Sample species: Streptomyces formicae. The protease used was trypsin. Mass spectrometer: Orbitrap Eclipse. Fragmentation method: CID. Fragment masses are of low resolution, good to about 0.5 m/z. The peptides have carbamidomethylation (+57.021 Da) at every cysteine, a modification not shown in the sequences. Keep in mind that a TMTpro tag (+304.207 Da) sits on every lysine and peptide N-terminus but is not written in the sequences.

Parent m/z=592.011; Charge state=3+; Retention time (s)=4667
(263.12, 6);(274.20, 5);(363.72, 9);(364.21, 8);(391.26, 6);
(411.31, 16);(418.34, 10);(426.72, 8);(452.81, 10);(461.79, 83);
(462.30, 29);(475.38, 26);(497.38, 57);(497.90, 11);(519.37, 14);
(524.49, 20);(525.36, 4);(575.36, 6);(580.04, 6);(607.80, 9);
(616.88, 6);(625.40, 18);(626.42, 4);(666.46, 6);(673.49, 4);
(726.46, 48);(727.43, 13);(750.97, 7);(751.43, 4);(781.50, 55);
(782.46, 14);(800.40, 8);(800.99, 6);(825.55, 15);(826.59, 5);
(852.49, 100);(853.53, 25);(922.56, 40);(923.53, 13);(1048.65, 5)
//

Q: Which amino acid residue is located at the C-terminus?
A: Arginine, written R.

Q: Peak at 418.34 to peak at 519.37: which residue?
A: A difference of 101.03 is observed; it matches threonine (T), residue mass 101.05.

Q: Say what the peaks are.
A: 852.49: b5; 461.79: y8(2+); 497.38: y9(2+); 781.50: b4; 726.46: y6; 922.56: y8; 475.38: b6(2+); 853.53: b5 M+1; 524.49: y4; 625.40: y5; 411.31: y3; 825.55: y7; 519.37: b2; 782.46: b4 M+1; 923.53: y8 M+1; 727.43: y6 M+1; 418.34: b1; 452.81: y8-H2O(2+); 363.72: y6(2+); 800.40: b12(2+); 750.97: b11(2+); 616.88: b9-H2O(2+); 391.26: b4(2+); 575.36: b8(2+); 666.46: b3; 274.20: y2; 826.59: y7 M+1; 1048.65: b7; 626.42: y5 M+1; 525.36: y4 M+1; 673.49: b10-H2O(2+)

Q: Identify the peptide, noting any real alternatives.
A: LTFDAPVTTLHVR (99%)